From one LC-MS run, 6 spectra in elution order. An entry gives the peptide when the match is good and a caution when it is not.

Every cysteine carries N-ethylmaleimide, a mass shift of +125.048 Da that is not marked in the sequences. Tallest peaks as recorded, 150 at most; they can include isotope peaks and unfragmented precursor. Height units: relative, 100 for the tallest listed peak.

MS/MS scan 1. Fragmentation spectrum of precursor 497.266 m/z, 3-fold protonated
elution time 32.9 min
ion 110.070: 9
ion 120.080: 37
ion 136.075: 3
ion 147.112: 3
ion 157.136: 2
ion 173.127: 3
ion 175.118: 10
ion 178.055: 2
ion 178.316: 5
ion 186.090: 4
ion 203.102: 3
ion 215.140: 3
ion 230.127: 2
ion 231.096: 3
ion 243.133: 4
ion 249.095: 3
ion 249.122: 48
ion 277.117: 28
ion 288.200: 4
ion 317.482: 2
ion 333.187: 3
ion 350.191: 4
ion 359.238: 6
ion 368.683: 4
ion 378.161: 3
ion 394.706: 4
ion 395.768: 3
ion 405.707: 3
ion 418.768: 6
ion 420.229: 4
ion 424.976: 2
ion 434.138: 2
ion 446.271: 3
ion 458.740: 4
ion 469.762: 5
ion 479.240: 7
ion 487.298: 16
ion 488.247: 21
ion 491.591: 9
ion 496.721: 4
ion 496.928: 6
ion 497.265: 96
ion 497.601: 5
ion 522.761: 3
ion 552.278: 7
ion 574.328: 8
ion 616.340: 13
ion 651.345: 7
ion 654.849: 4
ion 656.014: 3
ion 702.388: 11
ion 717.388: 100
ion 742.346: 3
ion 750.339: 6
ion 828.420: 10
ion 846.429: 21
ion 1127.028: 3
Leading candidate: unassigned
Precursor neutral mass: 1488.776 Da

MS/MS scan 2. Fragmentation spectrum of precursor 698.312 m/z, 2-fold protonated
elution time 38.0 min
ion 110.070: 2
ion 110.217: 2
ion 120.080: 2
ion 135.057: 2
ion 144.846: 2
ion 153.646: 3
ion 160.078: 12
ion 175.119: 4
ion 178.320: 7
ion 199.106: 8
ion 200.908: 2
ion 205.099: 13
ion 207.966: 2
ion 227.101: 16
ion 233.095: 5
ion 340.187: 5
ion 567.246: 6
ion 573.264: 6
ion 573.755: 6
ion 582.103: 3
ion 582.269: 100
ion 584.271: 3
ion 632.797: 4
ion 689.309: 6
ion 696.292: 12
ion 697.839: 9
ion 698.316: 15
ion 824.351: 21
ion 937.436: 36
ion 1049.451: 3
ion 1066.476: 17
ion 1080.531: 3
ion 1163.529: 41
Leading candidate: MTPELQENYDR
Confidence: almost certain, 99%
Theoretical neutral mass: 1394.6136 Da
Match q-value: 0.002
Precursor neutral mass: 1394.609 Da
Marked peaks:
582.269,y9++
1163.529,y9
937.436,y7
824.351,y6
1066.476,y8
227.101,internal PE
698.316,parent++
205.099,a2
696.292,y5
199.106,internal TP
573.264,y9-H2O++
573.755,y9-NH3++
567.246,y4
689.309,parent-H2O++
233.095,b2
340.187,internal PEL
175.119,y1
632.797,y10++
1049.451,y8-NH3

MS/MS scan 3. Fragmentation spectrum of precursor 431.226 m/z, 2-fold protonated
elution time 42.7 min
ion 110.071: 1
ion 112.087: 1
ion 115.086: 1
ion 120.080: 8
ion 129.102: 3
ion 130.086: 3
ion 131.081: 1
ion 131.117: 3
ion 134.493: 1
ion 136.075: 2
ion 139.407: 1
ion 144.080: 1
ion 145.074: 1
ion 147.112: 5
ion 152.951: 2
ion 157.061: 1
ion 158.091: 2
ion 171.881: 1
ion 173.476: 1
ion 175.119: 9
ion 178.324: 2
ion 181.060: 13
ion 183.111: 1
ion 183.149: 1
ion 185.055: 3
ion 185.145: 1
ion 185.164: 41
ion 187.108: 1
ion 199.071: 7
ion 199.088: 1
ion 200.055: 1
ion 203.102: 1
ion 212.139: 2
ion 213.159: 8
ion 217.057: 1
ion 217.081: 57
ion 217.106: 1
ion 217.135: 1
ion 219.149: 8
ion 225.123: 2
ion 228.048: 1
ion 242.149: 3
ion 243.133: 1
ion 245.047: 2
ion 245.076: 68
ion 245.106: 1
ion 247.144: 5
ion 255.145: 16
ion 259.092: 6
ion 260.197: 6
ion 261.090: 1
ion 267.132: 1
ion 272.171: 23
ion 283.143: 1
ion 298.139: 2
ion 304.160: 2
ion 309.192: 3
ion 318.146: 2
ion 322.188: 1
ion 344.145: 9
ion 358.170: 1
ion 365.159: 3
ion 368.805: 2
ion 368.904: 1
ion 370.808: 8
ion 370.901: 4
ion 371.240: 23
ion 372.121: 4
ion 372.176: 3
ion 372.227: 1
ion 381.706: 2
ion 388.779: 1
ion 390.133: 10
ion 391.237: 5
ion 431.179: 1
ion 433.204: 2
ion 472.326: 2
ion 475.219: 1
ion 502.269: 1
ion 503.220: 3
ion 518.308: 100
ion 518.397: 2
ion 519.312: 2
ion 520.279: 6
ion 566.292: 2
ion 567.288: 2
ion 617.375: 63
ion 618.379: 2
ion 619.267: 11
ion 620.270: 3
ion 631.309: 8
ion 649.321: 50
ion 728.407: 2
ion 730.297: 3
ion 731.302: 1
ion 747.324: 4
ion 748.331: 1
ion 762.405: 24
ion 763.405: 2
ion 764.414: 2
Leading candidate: DEVFVPR
Confidence: more likely than not, 80%
Precursor neutral mass: 860.437 Da
Marked peaks:
518.308,y4
245.076,b2
617.375,y5
217.081,a2
371.240,y3
272.171,y2
255.145,y2-NH3
175.119,y1
344.145,b3
219.149,internal VF-CO
120.080,imm F
247.144,internal VF
309.192,y5++
728.407,y6-H2O
519.312,y4 isotope
158.091,y1-NH3
618.379,y5 isotope
112.087,imm R-NH3

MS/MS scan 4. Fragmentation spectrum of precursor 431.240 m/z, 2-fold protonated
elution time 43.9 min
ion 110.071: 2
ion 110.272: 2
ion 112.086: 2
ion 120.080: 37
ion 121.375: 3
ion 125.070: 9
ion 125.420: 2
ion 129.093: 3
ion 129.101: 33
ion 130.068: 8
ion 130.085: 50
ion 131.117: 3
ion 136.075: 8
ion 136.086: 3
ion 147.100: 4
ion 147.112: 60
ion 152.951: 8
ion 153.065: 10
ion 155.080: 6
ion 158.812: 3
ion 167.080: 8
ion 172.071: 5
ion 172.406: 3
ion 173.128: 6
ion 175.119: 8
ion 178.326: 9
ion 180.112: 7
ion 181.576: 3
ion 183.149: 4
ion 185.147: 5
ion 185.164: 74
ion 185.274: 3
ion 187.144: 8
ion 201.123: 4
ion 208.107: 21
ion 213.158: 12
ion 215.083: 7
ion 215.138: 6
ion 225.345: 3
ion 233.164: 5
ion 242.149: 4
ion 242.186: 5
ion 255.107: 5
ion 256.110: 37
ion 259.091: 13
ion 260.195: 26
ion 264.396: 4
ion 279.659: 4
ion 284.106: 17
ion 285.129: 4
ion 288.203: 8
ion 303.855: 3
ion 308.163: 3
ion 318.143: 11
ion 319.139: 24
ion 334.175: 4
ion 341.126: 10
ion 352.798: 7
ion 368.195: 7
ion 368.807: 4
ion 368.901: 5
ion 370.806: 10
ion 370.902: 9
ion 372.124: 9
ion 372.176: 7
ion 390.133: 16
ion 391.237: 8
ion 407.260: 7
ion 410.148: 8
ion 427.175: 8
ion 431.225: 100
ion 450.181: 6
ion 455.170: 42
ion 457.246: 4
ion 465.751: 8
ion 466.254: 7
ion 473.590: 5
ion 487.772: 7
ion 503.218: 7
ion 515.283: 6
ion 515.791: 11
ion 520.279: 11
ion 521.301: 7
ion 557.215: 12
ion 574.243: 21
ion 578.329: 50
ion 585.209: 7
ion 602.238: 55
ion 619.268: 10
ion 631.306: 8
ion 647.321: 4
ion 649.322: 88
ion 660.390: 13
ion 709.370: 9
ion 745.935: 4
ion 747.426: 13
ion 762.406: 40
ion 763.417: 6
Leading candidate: VIEEMIK
Confidence: highly likely, 95%
Theoretical neutral mass: 860.4677 Da
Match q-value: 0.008
Precursor neutral mass: 860.465 Da
Marked peaks:
649.322,y5
185.164,a2
147.112,y1
130.085,y1-NH3
762.406,y6
129.101,y1-H2O
260.195,y2
390.133,internal EEM
213.158,b2
520.279,y4
372.124,internal EEM-H2O
631.306,y5-H2O
391.237,y3
503.218,internal IEEM
372.176,internal IEE
242.186,y2-H2O

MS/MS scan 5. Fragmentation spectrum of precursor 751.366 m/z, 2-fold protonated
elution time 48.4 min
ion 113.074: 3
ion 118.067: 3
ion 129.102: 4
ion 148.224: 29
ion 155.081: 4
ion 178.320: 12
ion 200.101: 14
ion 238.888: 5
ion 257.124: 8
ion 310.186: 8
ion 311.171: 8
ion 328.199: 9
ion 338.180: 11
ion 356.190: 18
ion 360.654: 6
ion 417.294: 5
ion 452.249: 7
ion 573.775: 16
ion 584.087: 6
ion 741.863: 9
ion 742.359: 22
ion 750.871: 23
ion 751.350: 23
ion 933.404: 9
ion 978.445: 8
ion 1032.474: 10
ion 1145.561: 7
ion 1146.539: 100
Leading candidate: QAGVPASDFEPVER
Confidence: more likely than not, 80%
Precursor neutral mass: 1500.717 Da
Marked peaks:
1146.539,y10
742.359,parent-H2O++
356.190,b4
573.775,y10++
200.101,b2
338.180,b4-H2O
328.199,a4
257.124,b3
978.445,y8

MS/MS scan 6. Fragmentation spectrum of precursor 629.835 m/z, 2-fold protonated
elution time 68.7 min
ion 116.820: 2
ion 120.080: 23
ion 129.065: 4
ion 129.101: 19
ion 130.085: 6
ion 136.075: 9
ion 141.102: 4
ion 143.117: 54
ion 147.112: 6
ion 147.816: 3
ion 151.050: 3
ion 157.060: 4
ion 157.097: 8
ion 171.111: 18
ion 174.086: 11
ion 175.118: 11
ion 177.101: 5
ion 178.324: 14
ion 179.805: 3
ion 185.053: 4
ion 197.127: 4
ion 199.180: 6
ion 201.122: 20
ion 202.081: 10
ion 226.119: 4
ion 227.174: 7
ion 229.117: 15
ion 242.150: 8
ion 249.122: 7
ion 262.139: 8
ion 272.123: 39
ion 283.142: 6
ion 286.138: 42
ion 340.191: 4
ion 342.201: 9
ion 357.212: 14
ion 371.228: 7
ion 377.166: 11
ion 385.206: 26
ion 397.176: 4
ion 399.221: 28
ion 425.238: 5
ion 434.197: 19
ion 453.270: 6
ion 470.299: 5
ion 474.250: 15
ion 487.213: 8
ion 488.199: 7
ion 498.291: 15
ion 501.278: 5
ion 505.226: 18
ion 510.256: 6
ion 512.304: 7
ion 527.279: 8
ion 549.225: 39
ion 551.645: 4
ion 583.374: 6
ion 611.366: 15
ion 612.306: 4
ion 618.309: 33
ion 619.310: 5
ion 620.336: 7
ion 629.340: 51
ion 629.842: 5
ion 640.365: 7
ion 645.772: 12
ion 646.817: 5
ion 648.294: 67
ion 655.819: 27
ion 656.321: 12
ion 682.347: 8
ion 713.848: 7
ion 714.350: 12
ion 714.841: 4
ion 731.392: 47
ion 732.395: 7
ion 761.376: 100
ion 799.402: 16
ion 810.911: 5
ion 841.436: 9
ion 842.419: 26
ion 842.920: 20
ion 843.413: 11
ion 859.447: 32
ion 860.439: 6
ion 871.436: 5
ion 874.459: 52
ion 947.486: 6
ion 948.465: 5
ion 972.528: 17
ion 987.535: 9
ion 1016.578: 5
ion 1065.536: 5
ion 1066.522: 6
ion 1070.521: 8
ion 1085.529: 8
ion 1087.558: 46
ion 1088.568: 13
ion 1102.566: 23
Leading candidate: GVDLLLVDSGDR
Confidence: almost certain, 99%
Theoretical neutral mass: 1257.6565 Da
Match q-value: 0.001
Precursor neutral mass: 1257.655 Da
Marked peaks:
761.376,y7
648.294,y6
874.459,y8
272.123,b3
549.225,y5
385.206,b4
1102.566,y10
434.197,y4
129.101,a2
498.291,b5
611.366,b6
357.212,a4
175.118,y1
987.535,y9
342.201,internal DLL
1085.529,y10-NH3
157.097,b2

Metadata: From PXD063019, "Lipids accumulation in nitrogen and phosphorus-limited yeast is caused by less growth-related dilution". The study covers Yarrowia lipolytica and Rhodotorula toruloides. The sample: strain: IFO0880; material: cells; method: label-free data-dependent acquisition, Orbitrap Fusion Lumos. Peptides were generated by digestion with trypsin. The technique used to fragment the peptides was HCD.